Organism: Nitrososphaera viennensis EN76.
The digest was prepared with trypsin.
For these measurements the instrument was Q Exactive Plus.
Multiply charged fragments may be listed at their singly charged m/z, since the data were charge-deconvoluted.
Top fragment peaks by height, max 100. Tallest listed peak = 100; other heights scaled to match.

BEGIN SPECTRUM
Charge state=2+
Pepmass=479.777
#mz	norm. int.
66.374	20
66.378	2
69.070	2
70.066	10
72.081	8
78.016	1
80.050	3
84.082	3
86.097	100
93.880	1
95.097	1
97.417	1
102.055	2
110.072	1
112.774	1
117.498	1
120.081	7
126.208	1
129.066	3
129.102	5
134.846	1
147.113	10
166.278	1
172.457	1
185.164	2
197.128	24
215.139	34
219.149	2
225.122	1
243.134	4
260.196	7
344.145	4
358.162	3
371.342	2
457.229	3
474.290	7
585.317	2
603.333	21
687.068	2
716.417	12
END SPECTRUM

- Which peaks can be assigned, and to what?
  147.113 is y1 +K, 260.196 is y2 +L, 474.290 is y4 +DV, 603.333 is y5 +E, 716.417 is y6 +I, 243.134 is b2 +EI, 129.102 is y1-H2O, 585.317 is y5-H2O, 225.122 is b2-H2O, 102.055 is a1, 215.139 is a2, 344.145 is int EDV, 358.162 is int IED, 457.229 is int IEDV, 72.081 is imm. V, 84.082 is imm. K-NH3, 86.097 is imm. L/I

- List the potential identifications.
    EIIEDVLK: 0.99

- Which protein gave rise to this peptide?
  Nitrogen regulatory protein P-II (NVIE_003920, A0A060HGW1), residues 74 to 81.

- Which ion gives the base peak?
  The peak at m/z 86.097 is imm. L/I: the immonium ion of leucine or isoleucine.

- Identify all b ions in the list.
  b2.